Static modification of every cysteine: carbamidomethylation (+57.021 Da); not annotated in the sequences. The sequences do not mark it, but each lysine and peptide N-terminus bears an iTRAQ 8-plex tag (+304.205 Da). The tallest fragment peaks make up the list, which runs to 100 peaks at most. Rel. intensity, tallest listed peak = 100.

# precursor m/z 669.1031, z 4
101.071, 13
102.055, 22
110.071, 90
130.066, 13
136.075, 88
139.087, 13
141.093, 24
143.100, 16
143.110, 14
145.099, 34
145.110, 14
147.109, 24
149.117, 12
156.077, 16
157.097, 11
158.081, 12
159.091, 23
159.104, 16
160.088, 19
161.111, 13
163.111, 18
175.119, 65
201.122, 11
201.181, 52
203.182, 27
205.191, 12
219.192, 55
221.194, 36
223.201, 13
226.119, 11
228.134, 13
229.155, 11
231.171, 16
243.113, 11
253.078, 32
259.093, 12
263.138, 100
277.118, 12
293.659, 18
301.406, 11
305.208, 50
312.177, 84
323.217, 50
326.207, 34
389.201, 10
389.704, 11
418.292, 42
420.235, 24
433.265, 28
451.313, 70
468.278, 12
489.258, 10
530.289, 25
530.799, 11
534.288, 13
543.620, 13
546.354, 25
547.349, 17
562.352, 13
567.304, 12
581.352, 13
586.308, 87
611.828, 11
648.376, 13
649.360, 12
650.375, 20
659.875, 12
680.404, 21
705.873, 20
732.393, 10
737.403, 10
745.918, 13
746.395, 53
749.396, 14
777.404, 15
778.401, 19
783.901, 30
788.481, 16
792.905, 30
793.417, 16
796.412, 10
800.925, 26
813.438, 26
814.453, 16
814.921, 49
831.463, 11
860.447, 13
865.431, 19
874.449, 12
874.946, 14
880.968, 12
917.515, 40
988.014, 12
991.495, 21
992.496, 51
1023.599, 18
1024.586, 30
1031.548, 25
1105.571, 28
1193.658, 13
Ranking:
1. KWQEDDSSYLNLPWQR (confidence 99%)
Modified residues: only the fixed ones | Precursor error: +0.9 ppm | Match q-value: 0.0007 | From protein: Dedicator of cytokinesis protein 1 (C7M84_011360, A0A3R7QKJ2)
Peak identities: 101.071 [imm Q]; 102.055 [imm E]; 136.075 [imm Y]; 159.091 [imm W]; 175.119 [y1]; 293.659 [y4++]; 489.258 [y3]; 586.308 [y4]; 648.376 [b5++]; 705.873 [b6++]; 749.396 [b7++]; 783.901 [b8-H2O++]; 792.905 [b8++]; 796.412 [y6-NH3]; 813.438 [y6]; 865.431 [b9-H2O++]; 874.449 [b9++]; 874.946 [b9++ M+1]; 988.014 [b11++]

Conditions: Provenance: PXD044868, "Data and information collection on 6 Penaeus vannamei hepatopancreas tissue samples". Material from Penaeus vannamei was analysed. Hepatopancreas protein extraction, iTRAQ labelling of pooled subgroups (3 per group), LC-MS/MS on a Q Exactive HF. Sample details: material: hepatopancreas; treatment: white spot syndrome virus infection; time: 12 h post infection. The protease used was trypsin. Spectrometer: Q Exactive HF.